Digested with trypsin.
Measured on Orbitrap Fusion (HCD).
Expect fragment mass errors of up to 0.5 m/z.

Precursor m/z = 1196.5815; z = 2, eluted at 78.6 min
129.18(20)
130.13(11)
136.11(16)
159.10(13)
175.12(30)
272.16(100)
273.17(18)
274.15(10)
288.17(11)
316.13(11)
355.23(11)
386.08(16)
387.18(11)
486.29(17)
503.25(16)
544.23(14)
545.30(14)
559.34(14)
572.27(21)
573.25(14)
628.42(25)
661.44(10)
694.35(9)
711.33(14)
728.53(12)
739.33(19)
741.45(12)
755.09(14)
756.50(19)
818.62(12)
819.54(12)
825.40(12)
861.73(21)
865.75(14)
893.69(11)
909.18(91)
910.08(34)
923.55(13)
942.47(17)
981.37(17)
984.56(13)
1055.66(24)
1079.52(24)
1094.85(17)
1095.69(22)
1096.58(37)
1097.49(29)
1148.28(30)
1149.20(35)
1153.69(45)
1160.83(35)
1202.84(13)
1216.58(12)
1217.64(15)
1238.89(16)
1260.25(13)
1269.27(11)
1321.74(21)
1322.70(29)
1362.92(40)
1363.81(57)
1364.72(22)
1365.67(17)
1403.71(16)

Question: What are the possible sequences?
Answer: LAPSSNWPMSPEPQEILQDPR (99%)

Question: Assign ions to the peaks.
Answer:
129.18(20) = ?
130.13(11) = ?
136.11(16) = ?
159.10(13) = immonium W
175.12(30) = y1
272.16(100) = y2
273.17(18) = ?
274.15(10) = ?
288.17(11) = ?
316.13(11) = ?
355.23(11) = ?
386.08(16) = ?
387.18(11) = ?
486.29(17) = ?
503.25(16) = ?
544.23(14) = ?
545.30(14) = ?
559.34(14) = ?
572.27(21) = ?
573.25(14) = ?
628.42(25) = y5
661.44(10) = y11^2+
694.35(9) = ?
711.33(14) = ?
728.53(12) = a7
739.33(19) = b7-NH3
741.45(12) = y6
755.09(14) = ?
756.50(19) = b7
818.62(12) = ?
819.54(12) = ?
825.40(12) = a8
861.73(21) = ?
865.75(14) = ?
893.69(11) = ?
909.18(91) = ?
910.08(34) = ?
923.55(13) = ?
942.47(17) = ?
981.37(17) = ?
984.56(13) = b9
1055.66(24) = ?
1079.52(24) = ?
1094.85(17) = ?
1095.69(22) = y9
1096.58(37) = ?
1097.49(29) = ?
1148.28(30) = ?
1149.20(35) = ?
1153.69(45) = ?
1160.83(35) = ?
1202.84(13) = ?
1216.58(12) = ?
1217.64(15) = ?
1238.89(16) = ?
1260.25(13) = ?
1269.27(11) = ?
1321.74(21) = y11
1322.70(29) = ?
1362.92(40) = ?
1363.81(57) = ?
1364.72(22) = ?
1365.67(17) = ?
1403.71(16) = ?

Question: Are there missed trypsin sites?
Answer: The peptide contains none.

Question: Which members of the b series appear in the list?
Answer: b7 and b9.

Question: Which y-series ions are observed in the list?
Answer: y1, y2, y5, y6, y9 and y11.

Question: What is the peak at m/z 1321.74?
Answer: The signal at m/z 1321.74 corresponds to y11, namely the last 11 residues (PEPQEILQDPR), charge 1+.